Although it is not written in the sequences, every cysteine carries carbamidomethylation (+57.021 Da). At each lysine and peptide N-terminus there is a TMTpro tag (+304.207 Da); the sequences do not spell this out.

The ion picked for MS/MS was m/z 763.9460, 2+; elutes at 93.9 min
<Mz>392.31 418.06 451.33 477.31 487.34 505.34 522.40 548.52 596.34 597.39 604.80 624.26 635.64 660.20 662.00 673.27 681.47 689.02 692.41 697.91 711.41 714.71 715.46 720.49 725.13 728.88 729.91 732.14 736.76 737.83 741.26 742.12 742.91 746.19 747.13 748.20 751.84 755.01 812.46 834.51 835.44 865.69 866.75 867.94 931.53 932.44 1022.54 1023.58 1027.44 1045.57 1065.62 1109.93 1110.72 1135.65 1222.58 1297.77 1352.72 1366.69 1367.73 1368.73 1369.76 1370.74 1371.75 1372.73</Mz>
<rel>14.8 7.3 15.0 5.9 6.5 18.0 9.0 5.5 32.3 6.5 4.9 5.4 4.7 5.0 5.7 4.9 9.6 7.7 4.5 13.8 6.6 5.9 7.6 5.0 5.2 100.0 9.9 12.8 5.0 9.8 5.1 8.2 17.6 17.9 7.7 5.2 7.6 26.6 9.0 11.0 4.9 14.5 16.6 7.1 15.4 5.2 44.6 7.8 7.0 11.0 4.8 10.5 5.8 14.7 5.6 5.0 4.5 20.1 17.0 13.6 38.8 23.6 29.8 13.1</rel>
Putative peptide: SLPLSEGGPPLR - very high, 99%
Monoisotopic mass: 1525.8789 Da
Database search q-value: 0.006
Protein match: Msx2-interacting protein (SPEN, Q96T58)
Location: 3537-3548
Protein's organism: Homo sapiens
Precursor neutral mass: 1525.877 Da
Peak labels: y10 (1022.54) | y6 (596.34) | p-H2O 2+ (755.01) | b2 (505.34) | b6 (931.53) | b1 (392.31) | y11 (1135.65) | b8 (1045.57) | y8 (812.46) | y10 iso1 (1023.58) | b4 (715.46) | b2-H2O (487.34) | y6 iso1 (597.39) | a2 (477.31) | b6 iso1 (932.44) | b11 (1352.72)

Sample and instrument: Organism: Homo sapiens. Sample details: strain: HEK293; material: streptavidin pulldown of cell lysate; extract: biotinylated proteins (BASU proximity labelling, streptavidin enrichment); mixed conditions: ZIKV sfRNA-BoxB or control RNA motif, Zika virus or mock infection. The proteins were cleaved with trypsin. The peptide ions were fragmented by CID; the mass spectrometer was Q Exactive HF. Expect fragment mass errors of up to 0.5 m/z.